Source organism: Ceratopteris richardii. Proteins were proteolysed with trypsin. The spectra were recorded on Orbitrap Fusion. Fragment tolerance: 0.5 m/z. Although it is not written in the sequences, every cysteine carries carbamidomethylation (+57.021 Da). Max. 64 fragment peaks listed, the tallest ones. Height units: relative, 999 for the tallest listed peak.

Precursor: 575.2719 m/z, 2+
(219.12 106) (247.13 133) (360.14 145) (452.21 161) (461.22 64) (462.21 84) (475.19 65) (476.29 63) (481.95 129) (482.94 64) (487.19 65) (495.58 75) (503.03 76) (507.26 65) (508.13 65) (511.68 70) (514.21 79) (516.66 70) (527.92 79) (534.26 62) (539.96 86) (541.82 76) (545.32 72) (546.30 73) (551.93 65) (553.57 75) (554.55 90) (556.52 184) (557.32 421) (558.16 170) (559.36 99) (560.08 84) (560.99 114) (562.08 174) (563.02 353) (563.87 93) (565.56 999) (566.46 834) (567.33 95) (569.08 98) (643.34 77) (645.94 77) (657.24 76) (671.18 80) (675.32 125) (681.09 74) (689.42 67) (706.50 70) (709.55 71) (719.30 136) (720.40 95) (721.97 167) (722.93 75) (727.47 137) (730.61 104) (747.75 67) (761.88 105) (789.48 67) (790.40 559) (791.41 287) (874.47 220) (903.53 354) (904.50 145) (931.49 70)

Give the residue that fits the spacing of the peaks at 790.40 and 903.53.
The gap comes to 113.13. The residue that fits is leucine or isoleucine (L/I), residue mass 113.08.

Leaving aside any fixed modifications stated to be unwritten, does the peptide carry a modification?
Modifications to report: none.

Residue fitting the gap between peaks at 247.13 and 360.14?
The spacing comes out at 113.01. That corresponds to leucine or isoleucine (L/I), residue mass 113.08.

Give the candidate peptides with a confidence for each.
DMIDVNWTR
Est. probability: 98%

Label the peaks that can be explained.
a2 219.12, b2 247.13, b3 360.14, y7++ 452.21, y3 462.21, b4 475.19, a5 546.30, y5 675.32, y6 790.40, y6 isotope 791.41, b7 874.47, y7 903.53, y7 isotope 904.50

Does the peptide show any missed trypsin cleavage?
Zero.

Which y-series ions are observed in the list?
y3, y5, y6 and y7.

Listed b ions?
b2, b3, b4 and b7.